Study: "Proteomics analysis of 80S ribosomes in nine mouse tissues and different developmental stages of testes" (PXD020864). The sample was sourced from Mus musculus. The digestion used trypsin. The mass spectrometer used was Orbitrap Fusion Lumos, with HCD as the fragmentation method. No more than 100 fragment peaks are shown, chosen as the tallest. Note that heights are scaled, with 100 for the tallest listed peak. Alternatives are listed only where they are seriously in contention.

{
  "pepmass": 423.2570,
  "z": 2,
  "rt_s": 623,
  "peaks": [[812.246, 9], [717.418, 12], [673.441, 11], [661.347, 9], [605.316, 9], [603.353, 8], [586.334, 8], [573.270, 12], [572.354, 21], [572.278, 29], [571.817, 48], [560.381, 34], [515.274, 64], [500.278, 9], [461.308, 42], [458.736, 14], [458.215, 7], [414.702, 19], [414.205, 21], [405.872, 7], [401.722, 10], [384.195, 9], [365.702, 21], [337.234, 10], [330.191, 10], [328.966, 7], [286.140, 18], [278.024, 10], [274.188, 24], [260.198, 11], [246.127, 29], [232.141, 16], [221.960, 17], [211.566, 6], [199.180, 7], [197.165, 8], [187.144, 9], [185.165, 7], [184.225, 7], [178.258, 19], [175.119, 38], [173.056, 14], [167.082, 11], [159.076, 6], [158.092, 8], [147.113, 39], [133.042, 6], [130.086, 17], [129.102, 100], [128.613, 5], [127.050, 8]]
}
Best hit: (+43.01)-EITKAIK, likely; else GDLVSVKK, long shot
Neutral mass: 844.499 Da
Peak labels for the first candidate: {"y1-H2O": 129.102, "y1": 147.113, "y5": 560.381, "b2": 286.140, "y1-NH3": 130.086, "b1": 173.056, "y2": 260.198, "y6 2+": 337.234}